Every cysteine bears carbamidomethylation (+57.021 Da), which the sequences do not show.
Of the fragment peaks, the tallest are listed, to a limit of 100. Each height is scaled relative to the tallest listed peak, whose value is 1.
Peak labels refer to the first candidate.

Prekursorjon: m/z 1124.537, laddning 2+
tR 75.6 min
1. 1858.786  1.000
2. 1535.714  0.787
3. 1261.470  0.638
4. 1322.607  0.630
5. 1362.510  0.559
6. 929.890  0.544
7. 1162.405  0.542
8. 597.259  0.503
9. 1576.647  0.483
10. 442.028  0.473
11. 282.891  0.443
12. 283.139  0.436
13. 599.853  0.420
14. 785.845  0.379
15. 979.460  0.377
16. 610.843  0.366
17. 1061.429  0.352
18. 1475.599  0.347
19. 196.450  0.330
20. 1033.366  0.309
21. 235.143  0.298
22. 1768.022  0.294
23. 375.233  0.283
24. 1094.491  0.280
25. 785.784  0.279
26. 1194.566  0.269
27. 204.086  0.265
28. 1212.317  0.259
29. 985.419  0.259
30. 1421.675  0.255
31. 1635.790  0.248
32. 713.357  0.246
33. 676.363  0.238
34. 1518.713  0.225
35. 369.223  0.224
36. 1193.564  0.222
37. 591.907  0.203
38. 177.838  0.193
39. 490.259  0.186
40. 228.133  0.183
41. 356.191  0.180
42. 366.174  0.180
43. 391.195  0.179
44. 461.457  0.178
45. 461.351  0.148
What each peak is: 228.133 -> b2 | 356.191 -> b3 | 375.233 -> y3 | 490.259 -> y4 | 597.259 -> b6-NH3 | 676.363 -> y6 | 713.357 -> b7 | 979.460 -> y9 | 1094.491 -> y10 | 1193.564 -> y11 | 1194.566 -> y11 isotope | 1322.607 -> y12 | 1421.675 -> y13 | 1535.714 -> y14
Peptide: VQQSGNVNVEVDSTDSVDLSR (high)
PTMs: none | Molecular formula: C90H150N28O39 | Calculated monoisotopic mass: 2247.0615 Da | Matched intensity: 30% | Protein: Keratin 99 (LOC115581206, A0A671TU92) | Species: Sparus aurata | Precursor neutral mass: 2247.059 Da | Order not fixed by the main ion series: V1-Q2, S4-V7, S13-D15, S16-V17, L19-R21
Likely co-fragmented peptide: VYQPGQTLTVECNTCYCR (2+, m/z 1124.99): 391.195 -> b3 | 1033.366 -> y7 | 1162.405 -> y8 | 1261.470 -> y9 | 1362.510 -> y10 | 1475.599 -> y11 | 1576.647 -> y12 | 1858.786 -> y15

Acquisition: The sample was taken from Sparus aurata. The sample: material: skin mucus; treatment: hypoxia. Enzymatic digestion was performed using trypsin. Mass spectrometer: Q Exactive.